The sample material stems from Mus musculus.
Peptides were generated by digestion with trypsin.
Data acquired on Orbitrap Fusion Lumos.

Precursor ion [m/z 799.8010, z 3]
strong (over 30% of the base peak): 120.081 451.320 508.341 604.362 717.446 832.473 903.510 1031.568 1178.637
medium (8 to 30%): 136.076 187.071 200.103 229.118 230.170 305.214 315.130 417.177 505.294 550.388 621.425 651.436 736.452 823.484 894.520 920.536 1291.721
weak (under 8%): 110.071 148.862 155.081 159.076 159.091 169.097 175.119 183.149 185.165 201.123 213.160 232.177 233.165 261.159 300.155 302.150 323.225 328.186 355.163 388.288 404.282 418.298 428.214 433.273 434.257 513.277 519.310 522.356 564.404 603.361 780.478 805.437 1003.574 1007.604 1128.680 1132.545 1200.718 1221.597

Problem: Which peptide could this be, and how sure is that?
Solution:
* [TMTpro]-EAVLDAQFLVLASDLGK[TMTpro]	99%

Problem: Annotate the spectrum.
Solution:
120.08,Imm-F
159.08,internal AS
185.17,internal VL-CO
187.07,internal DA
200.10,internal AQ
201.12,internal LD-CO
213.16,internal VL
229.12,internal LD
233.17,internal FL-CO
261.16,internal FL
300.16,internal LDA
305.21,tag ion
315.13,internal DAQ
328.19,internal VLD
428.21,internal LDAQ
434.26,b1
451.32,y1
505.29,b2
508.34,y2
604.36,b3
621.43,y3
717.45,b4
736.45,y4
823.48,y5
832.47,b5
894.52,y6
903.51,b6
1003.57,a7
1007.60,y7
1031.57,b7
1178.64,b8
1291.72,b9

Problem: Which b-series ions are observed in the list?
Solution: b1, b2, b3, b4, b5, b6, b7, b8 and b9.

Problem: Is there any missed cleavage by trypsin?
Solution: No.

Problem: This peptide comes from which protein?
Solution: Non-structural maintenance of chromosomes element 4 (Nsmce4a, G3XA30), residues 126 to 142.